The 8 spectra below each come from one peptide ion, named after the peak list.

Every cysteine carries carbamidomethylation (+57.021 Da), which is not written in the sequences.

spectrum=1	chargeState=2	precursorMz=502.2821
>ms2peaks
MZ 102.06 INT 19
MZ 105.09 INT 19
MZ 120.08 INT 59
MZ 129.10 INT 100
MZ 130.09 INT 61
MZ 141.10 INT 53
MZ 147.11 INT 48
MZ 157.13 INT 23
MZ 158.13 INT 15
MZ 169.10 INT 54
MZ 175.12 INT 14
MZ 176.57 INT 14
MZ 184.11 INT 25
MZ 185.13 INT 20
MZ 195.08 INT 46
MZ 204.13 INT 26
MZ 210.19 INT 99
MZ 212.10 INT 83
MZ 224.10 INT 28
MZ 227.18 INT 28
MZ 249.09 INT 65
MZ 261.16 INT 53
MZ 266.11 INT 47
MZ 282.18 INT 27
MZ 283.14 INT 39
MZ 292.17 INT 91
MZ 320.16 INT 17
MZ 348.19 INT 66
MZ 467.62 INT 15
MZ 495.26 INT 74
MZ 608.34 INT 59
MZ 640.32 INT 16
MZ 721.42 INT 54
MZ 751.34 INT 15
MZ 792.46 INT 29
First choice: NPALLFSGGK
Reliability: confident, 99%
Mods: none
Molecular formula: C46H74N12O13
Theoretical neutral mass: 1002.5498 Da
Error: -0.2 ppm
Explained intensity: 72%
Bonds covered: 8 of 9
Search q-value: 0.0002
Source protein: Sulfate adenylyltransferase subunit 2 (cysD, Q0K7E9)
Position in protein: 45-54
Annotated peaks: imm. F = 120.08 | y1-H2O = 129.10 | y1-NH3 = 130.09 | internal PA-CO = 141.10 | y1 = 147.11 | internal AL-CO = 157.13 | internal PA = 169.10 | a2 = 184.11 | internal AL = 185.13 | b2-NH3 = 195.08 | y2 = 204.13 | b2 = 212.10 | internal LL = 227.18 | y3 = 261.16 | b3-NH3 = 266.11 | internal PAL = 282.18 | b3 = 283.14 | y4 = 348.19 | y5 = 495.26 | y6 = 608.34 | y7 = 721.42 | y8 = 792.46

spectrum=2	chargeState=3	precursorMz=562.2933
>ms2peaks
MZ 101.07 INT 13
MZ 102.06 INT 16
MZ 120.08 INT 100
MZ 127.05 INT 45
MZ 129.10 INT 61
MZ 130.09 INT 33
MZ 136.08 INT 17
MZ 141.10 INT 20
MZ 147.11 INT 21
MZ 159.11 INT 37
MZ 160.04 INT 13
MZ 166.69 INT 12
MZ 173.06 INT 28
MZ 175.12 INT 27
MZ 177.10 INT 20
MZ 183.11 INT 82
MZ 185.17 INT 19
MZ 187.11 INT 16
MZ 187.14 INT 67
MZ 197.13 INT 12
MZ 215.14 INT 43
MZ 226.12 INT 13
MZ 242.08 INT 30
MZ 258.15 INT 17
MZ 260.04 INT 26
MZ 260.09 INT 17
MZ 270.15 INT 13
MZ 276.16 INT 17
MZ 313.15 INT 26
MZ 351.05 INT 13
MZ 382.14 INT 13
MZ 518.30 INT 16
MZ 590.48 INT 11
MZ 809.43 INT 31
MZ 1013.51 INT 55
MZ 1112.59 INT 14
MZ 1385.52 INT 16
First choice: GDSVTLVGFGSFSAGKR
Reliability: probable, 90%
Mods: none
Molecular formula: C74H117N21O24
Theoretical neutral mass: 1683.8580 Da
Error: +0.0 ppm
Explained intensity: 31%
Bonds covered: 7 of 16
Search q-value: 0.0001
Source protein: DNA-binding protein HU family (hupB3, Q0K1U9)
Position in protein: 39-55
Annotated peaks: imm. F = 120.08 | b2 = 173.06 | y1 = 175.12 | b3-H2O = 242.08 | b3 = 260.09 | y5 = 518.30 | y8 = 809.43 | y10 = 1013.51 | y11 = 1112.59

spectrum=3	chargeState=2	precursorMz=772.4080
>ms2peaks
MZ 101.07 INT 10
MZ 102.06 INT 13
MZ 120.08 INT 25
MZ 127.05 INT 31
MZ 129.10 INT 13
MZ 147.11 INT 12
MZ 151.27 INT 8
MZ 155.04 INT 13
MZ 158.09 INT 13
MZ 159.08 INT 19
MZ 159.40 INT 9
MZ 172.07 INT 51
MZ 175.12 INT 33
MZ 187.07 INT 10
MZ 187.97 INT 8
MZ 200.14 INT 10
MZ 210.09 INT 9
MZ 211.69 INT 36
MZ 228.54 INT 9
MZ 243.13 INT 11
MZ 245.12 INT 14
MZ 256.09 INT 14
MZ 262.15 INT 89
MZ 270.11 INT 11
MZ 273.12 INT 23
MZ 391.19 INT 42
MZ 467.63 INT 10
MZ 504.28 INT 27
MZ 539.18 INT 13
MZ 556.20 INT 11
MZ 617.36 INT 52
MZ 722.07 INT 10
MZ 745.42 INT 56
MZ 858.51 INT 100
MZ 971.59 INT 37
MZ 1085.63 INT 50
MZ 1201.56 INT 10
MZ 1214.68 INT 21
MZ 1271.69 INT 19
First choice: GNTGENLLQLLESR
Reliability: confident, 99%
Mods: none
Molecular formula: C64H110N20O24
Theoretical neutral mass: 1542.8002 Da
Error: +0.8 ppm
Explained intensity: 76%
Bonds covered: 12 of 13
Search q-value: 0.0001
Source protein: Small ribosomal subunit protein uS4 (rpsD, Q0K644)
Position in protein: 85-98
Annotated peaks: imm. Q = 101.07 | imm. E = 102.06 | b2-NH3 = 155.04 | y1-NH3 = 158.09 | internal TG = 159.08 | b2 = 172.07 | y1 = 175.12 | internal GE = 187.07 | internal LE = 243.13 | a3 = 245.12 | b3-NH3 = 256.09 | y2 = 262.15 | b3 = 273.12 | y3 = 391.19 | y4 = 504.28 | b6-NH3 = 556.20 | y5 = 617.36 | y6 = 745.42 | y7 = 858.51 | y8 = 971.59 | y9 = 1085.63 | y10 = 1214.68 | y11 = 1271.69

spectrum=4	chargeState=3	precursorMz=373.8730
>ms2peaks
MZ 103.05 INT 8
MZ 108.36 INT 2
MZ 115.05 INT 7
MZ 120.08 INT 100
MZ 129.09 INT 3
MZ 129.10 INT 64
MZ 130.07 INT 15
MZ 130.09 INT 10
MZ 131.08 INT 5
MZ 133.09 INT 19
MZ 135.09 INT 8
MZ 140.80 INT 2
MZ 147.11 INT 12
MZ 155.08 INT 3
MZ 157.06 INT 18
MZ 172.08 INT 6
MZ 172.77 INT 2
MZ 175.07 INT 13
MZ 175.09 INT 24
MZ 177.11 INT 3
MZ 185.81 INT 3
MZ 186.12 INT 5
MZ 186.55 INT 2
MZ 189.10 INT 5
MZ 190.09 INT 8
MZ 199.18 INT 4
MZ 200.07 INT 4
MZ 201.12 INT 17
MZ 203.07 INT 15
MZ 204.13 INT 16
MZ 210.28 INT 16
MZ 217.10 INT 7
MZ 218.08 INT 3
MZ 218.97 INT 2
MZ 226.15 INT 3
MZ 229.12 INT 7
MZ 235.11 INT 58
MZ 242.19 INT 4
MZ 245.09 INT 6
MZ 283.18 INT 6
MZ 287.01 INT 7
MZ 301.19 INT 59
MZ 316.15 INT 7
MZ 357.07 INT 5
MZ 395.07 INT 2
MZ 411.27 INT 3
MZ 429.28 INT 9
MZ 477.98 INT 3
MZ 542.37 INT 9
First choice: DFSDLLKPGK
Reliability: confident, 99%
Mods: none
Molecular formula: C51H82N12O16
Theoretical neutral mass: 1118.5972 Da
Error: -0.0 ppm
Explained intensity: 69%
Bonds covered: 5 of 9
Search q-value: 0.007
Source protein: Flp pilus assembly protein CpaB (cpaB3, Q0KCZ7)
Position in protein: 127-136
Annotated peaks: imm. F = 120.08 | y1-H2O = 129.10 | y1-NH3 = 130.09 | y1 = 147.11 | internal PG = 155.08 | internal SD-CO = 175.07 | y2-H2O = 186.12 | internal DL-CO = 201.12 | internal SD = 203.07 | y2 = 204.13 | internal KP = 226.15 | internal DL = 229.12 | a2 = 235.11 | internal LK = 242.19 | b2-H2O = 245.09 | y3-H2O = 283.18 | y3 = 301.19 | internal SDL = 316.15 | y4-H2O = 411.27 | y4 = 429.28 | y5 = 542.37

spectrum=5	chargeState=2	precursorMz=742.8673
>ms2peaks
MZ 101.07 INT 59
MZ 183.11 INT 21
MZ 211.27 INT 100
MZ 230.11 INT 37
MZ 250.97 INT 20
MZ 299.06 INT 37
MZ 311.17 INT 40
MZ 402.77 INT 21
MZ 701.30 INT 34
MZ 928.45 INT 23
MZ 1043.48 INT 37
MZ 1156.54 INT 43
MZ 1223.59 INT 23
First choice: VTQIDNIACHTGR
Reliability: probable, 90%
Mods: only the fixed ones
Molecular formula: C60H101N21O21S
Theoretical neutral mass: 1483.7202 Da
Error: -0.1 ppm
Explained intensity: 59%
Bonds covered: 4 of 12
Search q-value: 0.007
Source protein: Phosphoribosyl-AMP cyclohydrolase (hisI, Q0K694)
Position in protein: 88-100
Annotated peaks: imm. Q = 101.07 | b2-H2O = 183.11 | internal TQ = 230.11 | b3-H2O = 311.17 | y6 = 701.30 | y8 = 928.45 | y9 = 1043.48 | y10 = 1156.54

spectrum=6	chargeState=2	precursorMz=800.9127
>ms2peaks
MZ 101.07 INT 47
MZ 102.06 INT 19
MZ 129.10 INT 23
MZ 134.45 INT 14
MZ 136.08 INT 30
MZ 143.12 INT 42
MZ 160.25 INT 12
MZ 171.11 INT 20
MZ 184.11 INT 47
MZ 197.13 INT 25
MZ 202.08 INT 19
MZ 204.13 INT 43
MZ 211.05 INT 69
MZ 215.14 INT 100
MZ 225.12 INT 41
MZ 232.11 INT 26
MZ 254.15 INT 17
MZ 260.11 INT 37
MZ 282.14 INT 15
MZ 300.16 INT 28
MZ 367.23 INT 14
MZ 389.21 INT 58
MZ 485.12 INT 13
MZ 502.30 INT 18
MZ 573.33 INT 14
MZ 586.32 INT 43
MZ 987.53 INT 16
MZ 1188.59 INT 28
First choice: EIGLSNADVEAIGQGK
Reliability: probable, 90%
Mods: none
Molecular formula: C67H113N19O26
Theoretical neutral mass: 1599.8104 Da
Error: +0.3 ppm
Explained intensity: 59%
Bonds covered: 6 of 15
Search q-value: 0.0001
Source protein: Plasmid stability protein StbC (stbC, Q0K3B7)
Position in protein: 58-73
Annotated peaks: imm. Q = 101.07 | a1 = 102.06 | y1-H2O = 129.10 | internal IG-CO = 143.12 | internal IG = 171.11 | internal SN = 202.08 | y2 = 204.13 | a2 = 215.14 | b2-H2O = 225.12 | b3-H2O = 282.14 | b3 = 300.16 | y4 = 389.21 | y5 = 502.30 | y6 = 573.33 | y12 = 1188.59

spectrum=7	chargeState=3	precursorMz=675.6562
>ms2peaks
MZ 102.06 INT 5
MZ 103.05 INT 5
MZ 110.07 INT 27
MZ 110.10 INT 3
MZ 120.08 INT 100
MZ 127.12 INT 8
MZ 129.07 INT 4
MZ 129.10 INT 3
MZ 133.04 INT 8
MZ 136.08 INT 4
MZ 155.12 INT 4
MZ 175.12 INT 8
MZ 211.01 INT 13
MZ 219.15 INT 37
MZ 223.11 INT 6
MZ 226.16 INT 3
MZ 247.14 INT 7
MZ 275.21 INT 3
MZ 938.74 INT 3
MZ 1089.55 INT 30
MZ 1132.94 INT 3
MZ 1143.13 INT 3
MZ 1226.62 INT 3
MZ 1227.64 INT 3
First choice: FVSYCAAHPELAEEFVR
Reliability: probable, 90%
Mods: only the fixed ones
Molecular formula: C92H133N23O27S
Theoretical neutral mass: 2023.9462 Da
Error: +0.3 ppm
Explained intensity: 79%
Bonds covered: 4 of 16
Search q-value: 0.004
Annotated peaks: imm. E = 102.06 | imm. H = 110.07 | imm. F = 120.08 | imm. C(cam) = 133.04 | imm. Y = 136.08 | y1 = 175.12 | a2 = 219.15 | b2 = 247.14 | y9 = 1089.55 | y10 = 1226.62

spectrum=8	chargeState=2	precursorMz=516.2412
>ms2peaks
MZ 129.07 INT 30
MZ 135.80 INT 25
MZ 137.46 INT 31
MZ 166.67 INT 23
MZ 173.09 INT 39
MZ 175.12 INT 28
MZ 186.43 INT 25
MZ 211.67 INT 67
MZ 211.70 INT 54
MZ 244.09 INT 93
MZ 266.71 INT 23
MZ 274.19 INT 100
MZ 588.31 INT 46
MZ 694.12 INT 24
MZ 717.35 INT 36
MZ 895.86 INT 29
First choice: AGDAEAGADVR
Reliability: confident, 99%
Mods: none
Molecular formula: C40H66N14O18
Theoretical neutral mass: 1030.4680 Da
Error: -0.1 ppm
Explained intensity: 49%
Bonds covered: 6 of 10
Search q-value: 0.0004
Source protein: DUF484 family protein (H16_A0118, Q0KFF1)
Position in protein: 176-186
Annotated peaks: b2 = 129.07 | y1 = 175.12 | b3 = 244.09 | y2 = 274.19 | y6 = 588.31 | y7 = 717.35

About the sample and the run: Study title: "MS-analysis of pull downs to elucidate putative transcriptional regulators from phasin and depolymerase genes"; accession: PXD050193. Source species: Cupriavidus necator H16. The proteins were cleaved with trypsin. The instrument used was Q Exactive HF. Peaks come from MaxQuant's processed lists, in which most multiply charged fragments are given as 1+.